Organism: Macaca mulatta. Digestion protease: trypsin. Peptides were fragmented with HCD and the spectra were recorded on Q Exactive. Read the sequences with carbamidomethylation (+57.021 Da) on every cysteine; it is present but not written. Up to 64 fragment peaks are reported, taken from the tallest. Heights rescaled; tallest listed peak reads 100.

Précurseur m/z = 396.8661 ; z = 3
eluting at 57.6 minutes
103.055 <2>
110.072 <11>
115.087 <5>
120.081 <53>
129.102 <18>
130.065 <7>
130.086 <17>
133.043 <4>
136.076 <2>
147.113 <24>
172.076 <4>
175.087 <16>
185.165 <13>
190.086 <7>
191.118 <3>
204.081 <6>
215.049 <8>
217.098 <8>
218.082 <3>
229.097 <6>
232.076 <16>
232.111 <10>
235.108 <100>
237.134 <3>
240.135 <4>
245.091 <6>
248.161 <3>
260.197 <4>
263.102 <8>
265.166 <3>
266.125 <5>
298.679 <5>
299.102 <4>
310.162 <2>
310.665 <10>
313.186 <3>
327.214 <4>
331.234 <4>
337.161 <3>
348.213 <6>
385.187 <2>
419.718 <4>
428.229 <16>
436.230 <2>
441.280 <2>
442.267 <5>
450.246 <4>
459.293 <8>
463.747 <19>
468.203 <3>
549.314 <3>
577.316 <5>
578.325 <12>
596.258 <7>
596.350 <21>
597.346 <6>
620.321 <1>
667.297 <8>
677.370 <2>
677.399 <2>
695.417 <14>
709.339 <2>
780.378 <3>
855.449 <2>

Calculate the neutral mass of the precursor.
1187.576 Da; that is (m/z − 1.00728) times 3.

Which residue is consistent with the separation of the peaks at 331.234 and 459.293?
The peaks are 128.059 apart, matching glutamine (Q) with residue mass 128.059.

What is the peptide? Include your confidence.
DFACVHQALK
Estimated confidence: firm, 99%

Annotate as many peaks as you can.
y(1)+: 147.113
y(2)+: 260.197
y(3)+: 331.234
y(4)+: 459.293
y(5)+: 596.350
y(5)++: 298.679
y(6)+: 695.417
y(6)++: 348.213
y(7)+: 855.449
y(7)++: 428.229
y(8)++: 463.747
b(2)+: 263.102
y(1)-H2O+: 129.102
y(1)-NH3+: 130.086
y(4)-H2O+: 441.280
y(4)-NH3+: 442.267
y(7)-NH3++: 419.718
b(2)-H2O+: 245.091
a(2)+: 235.108
internal AC-CO: 204.081
internal AC: 232.076
internal VH: 237.134
internal HQ: 266.125
internal QAL: 313.186
internal HQA: 337.161
internal VHQA: 436.230
internal HQAL: 450.246
internal ACVH: 468.203
imm(H): 110.072
imm(F): 120.081
imm(C(cam)): 133.043

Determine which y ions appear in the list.
y1, y2, y3, y4, y5, y6, y7 and y8.

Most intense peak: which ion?
m/z 235.108 is identified as a(2)+, representing the first 2 residues (DF), charge 1+, minus CO.

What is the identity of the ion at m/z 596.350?
It is y(5)+ at m/z 596.350: the last 5 residues (HQALK), charge 1+.